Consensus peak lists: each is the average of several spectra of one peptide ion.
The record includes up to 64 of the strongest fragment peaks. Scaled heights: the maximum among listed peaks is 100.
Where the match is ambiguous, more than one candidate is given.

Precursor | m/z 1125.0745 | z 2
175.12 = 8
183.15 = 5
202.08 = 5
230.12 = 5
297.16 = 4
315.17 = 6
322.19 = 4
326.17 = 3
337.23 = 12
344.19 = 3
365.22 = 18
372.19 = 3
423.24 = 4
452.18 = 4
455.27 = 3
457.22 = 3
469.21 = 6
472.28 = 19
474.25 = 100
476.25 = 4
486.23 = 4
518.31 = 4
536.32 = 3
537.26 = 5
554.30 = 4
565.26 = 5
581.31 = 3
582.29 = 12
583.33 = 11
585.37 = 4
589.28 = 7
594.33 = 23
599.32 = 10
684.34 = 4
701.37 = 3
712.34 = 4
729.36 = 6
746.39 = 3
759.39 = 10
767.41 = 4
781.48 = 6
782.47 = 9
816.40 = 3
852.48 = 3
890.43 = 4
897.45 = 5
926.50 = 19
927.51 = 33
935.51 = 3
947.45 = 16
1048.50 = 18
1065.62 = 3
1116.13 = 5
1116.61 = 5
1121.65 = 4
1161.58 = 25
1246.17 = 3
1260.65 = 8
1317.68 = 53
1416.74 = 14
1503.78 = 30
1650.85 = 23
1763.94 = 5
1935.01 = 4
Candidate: NSLGNLFSVGVLTGMGIDPAMR
Match confidence: 99%
Modified residues: none; Elemental formula: C97H161N27O30S2; Calculated mass: 2248.1344 Da; Intensity explained: 60%
Peak assignments:
- y1, 175.12
- b2, 202.08
- b3-18, 297.16
- b3, 315.17
- internal-IDP, 326.17
- b4, 372.19
- y4-17, 457.22
- b5-17, 469.21
- y4, 474.25
- b6-17, 582.29
- y5, 589.28
- b6, 599.32
- b7-17, 729.36
- b7, 746.39
- y7, 759.39
- b8-17, 816.40
- y8, 890.43
- y9, 947.45
- y10, 1048.50
- y11, 1161.58
- y12, 1260.65
- y13, 1317.68
- y14, 1416.74
- y15, 1503.78
- y16, 1650.85
- y17, 1763.94
- y19, 1935.01

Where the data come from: The biological source of the sample is Escherichia coli. Ions fragmented via HCD.